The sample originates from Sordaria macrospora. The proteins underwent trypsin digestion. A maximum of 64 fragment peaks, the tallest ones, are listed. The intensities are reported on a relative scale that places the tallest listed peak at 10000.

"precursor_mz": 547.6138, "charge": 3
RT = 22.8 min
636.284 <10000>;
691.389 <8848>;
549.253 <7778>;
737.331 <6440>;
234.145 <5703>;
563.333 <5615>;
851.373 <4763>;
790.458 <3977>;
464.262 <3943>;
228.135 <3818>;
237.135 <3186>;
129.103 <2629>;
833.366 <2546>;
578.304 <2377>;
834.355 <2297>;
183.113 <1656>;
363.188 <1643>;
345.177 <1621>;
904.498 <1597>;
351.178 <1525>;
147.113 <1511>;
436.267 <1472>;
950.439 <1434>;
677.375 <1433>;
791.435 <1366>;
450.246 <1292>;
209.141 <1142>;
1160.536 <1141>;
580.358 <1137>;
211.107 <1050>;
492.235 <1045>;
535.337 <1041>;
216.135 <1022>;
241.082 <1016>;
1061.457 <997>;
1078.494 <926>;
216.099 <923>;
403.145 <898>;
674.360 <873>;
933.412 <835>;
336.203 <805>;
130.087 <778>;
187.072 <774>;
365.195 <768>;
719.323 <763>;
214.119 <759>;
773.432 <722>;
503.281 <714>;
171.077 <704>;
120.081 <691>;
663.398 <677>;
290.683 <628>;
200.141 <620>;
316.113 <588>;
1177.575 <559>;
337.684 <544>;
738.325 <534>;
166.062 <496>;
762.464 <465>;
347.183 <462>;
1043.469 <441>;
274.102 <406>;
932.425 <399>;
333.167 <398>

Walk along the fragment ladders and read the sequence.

The neutral mass is 1639.820 Da for the 3+ precursor at m/z 547.6138.

Reading from the C-terminal end, the y series starts at water plus a proton (19.018):
y1 147.113: +128.095 = K
y2 234.145: +87.032 = S
y3 363.188: +129.043 = E
y4 492.235: +129.047 = E
y5 549.253: +57.018 = G
y6 636.284: +87.031 = S
y7 737.331: +101.047 = T
y8 851.373: +114.042 = N
y9 950.439: +99.066 = V
y10 1078.494: +128.055 = Q
y11 1177.575: +99.081 = V
Step from the final y ion to the whole peptide (MH+): 463.25 = a gap, not read here

b ladder, starting at 1.007 for a proton, read from the N-terminus:
b2 228.135: +227.128 = perhaps A + R, or L/I + N, or Q + V (order unknown)
b4 464.262: +236.127 = perhaps H + V (order unknown)
b5 563.333: +99.071 = V
b6 691.389: +128.056 = Q
b7 790.458: +99.069 = V
b8 904.498: +114.040 = N

Combined: {227.128}{236.127}VQVNTSGEESK. These steps give only the mass of each gap.

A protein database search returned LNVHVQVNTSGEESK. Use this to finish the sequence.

227.128 = LN (calculated 227.127)
236.127 = VH (calculated 236.127)
The whole peptide comes to 1639.817 Da, against 1639.820 measured.

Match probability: 99%
Peak labels: y1-H2O = 129.103, y1-NH3 = 130.087, y1 = 147.113, GE internal = 187.072, a2 = 200.141, VH-CO internal = 209.141, b2-NH3 = 211.107, NV internal = 214.119, NT internal = 216.099, y2-H2O = 216.135, b2 = 228.135, y2 = 234.145, VH internal = 237.135, SGE internal = 274.102, GEE internal = 316.113, VHV internal = 336.203, b6-NH3^2 = 337.684, y3-H2O = 345.177, NVH internal = 351.178, y3 = 363.188, HVQ internal = 365.195, SGEE internal = 403.145, a4 = 436.267, NVHV internal = 450.246, b4 = 464.262, y4 = 492.235, b9^2 = 503.281, a5 = 535.337, y5 = 549.253, b5 = 563.333, y6 = 636.284, a6 = 663.398, b6-NH3 = 674.360, b6 = 691.389, y7-H2O = 719.323, y7 = 737.331, a7 = 762.464, b7-NH3 = 773.432, b7 = 790.458, y8-H2O = 833.366, y8-NH3 = 834.355, y8 = 851.373, b8 = 904.498, y9-H2O = 932.425, y9-NH3 = 933.412, y9 = 950.439, y10 = 1078.494, y11-NH3 = 1160.536, y11 = 1177.575